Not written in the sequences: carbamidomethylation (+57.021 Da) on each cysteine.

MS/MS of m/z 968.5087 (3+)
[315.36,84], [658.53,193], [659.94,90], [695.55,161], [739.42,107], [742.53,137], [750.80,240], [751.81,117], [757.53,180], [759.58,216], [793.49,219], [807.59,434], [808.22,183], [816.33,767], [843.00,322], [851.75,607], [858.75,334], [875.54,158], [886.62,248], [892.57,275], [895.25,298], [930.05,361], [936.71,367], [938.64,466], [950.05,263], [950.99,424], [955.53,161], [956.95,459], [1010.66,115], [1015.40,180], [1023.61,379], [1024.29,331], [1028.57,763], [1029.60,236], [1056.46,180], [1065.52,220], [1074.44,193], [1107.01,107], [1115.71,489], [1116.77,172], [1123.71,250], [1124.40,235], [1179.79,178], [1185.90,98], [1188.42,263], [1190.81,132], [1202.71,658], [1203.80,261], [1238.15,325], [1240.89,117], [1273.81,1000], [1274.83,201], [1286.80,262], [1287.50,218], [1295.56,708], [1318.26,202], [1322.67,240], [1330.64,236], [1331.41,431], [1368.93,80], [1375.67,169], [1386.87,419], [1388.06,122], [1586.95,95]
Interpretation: (+26.02)-KNHEEEVKGLQAQIASSGLTVEVDAPK
Assignment confidence: 70%
Next best: none of these, 30%
Measured neutral mass: 2902.504 Da
Fragment ions: {"y3": 315.36, "y6": 658.53, "b11(2+)": 659.94, "b12(2+)": 695.55, "y7-H2O": 739.42, "y7": 757.53, "b13(2+)": 759.58, "b6 or y16(2+)": 793.49, "b14(2+)": 816.33, "b15(2+)": 851.75, "y8": 858.75, "b7-NH3": 875.54, "b7": 892.57, "b16(2+)": 895.25, "b17(2+)": 938.64, "y10-H2O": 1010.66, "b19(2+)": 1023.61, "y10": 1028.57, "y10 M+1": 1029.60, "y21(2+)": 1056.46, "b20(2+)": 1074.44, "y11": 1115.71, "y11 M+1": 1116.77, "b21(2+)": 1123.71, "b22(2+)": 1188.42, "b10": 1190.81, "y12": 1202.71, "y12 M+1": 1203.80, "y24-H2O(2+)": 1240.89, "y13": 1273.81, "y13 M+1": 1274.83, "b24(2+)": 1295.56, "y25(2+)": 1318.26, "b25(2+)": 1330.64, "y14-H2O": 1368.93, "y26(2+)": 1375.67, "y14": 1386.87, "y14 M+1": 1388.06}

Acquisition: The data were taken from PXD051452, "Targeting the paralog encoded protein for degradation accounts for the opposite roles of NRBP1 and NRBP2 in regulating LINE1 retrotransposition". Species of origin: Homo sapiens. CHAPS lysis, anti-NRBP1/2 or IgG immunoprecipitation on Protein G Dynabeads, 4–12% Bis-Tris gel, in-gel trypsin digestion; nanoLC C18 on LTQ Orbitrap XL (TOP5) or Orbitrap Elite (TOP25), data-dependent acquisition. The sample was digested using trypsin. Fragment m/z values are accurate only to about 0.5.